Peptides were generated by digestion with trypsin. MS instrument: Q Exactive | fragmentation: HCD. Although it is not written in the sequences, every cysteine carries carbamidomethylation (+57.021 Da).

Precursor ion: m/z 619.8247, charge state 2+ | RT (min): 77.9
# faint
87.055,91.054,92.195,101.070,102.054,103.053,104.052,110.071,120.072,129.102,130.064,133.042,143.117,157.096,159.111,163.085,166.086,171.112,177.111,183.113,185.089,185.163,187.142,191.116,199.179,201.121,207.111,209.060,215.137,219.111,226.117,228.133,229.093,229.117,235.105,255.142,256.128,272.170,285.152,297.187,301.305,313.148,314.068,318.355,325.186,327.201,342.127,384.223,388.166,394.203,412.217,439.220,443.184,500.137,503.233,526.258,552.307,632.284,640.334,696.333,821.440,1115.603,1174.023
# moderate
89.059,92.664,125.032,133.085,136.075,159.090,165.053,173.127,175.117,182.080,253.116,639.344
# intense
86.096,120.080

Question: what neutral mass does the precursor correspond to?
1237.635 Da, calculated as (m/z − 1.00728) × 2.

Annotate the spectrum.
182.080  y1
253.116  y2
185.089  b2
256.128  b3
313.148  b4
412.217  b5
526.258  b6
639.344  b7
235.105  y2-H2O
394.203  b5-H2O
821.440  b9-H2O
157.096  a2
228.133  a3
285.152  a4
384.223  a5
173.127  int. LS-CO
183.113  int. LS-H2O
191.116  int. FA-CO
201.121  int. LS
219.111  int. FA
226.117  int. PAG
325.186  int. PAGV
327.201  int. VNL
552.307  int. PAGVNL
86.096  Imm-L/I
87.055  Imm-N
120.080  Imm-F
136.075  Imm-Y

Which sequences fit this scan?
SPAGVNLLSFAY
Reliability: 0.99

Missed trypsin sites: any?
No, none.